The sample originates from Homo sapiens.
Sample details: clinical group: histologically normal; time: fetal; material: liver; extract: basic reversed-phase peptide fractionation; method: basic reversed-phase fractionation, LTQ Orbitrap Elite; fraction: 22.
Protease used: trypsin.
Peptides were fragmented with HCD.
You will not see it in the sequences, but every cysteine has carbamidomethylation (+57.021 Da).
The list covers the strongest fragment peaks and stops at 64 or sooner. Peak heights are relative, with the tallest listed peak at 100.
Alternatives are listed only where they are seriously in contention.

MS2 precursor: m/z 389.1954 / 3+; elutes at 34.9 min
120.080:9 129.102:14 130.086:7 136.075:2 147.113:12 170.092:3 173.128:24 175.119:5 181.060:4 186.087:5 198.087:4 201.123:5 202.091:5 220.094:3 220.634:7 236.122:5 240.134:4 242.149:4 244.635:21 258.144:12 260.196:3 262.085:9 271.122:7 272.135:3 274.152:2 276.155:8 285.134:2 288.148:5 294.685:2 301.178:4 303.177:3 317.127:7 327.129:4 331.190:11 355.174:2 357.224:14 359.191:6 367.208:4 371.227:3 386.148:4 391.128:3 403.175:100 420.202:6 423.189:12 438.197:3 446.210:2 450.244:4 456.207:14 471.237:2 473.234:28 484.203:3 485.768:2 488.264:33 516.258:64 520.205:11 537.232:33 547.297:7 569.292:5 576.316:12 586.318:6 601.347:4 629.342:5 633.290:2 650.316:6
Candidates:
1. MRDILNM(+15.99)EK - 99%
Mods: oxidation on M7; Molecular formula: C47H84N14O16S2; Monoisotopic mass: 1164.5631 Da; Mass error: +1.1 ppm; Backbone bonds with an ion: 7 of 8; Protein: Carbamoyl-phosphate synthase [ammonia], mitochondrial (CPS1, P31327); Protein's organism: Homo sapiens
Peaks accounted for:
y1-H2O: 129.10
y1-NH3: 130.09
y1: 147.11
b3^2: 202.09
y2-H2O: 258.14
internal NM(+15.99): 262.09
b2-NH3: 271.12
internal RD: 272.14
y2: 276.16
b2: 288.15
y3-CH4SO: 359.19
b3-NH3: 386.15
internal NM(+15.99)E: 391.13
b3: 403.18
y3: 423.19
y4-CH4SO: 473.23
a4: 488.26
b4: 516.26
y4-NH3: 520.21
y4: 537.23
y5-CH4SO: 586.32
a5: 601.35
b5: 629.34
y5-NH3: 633.29
y5: 650.32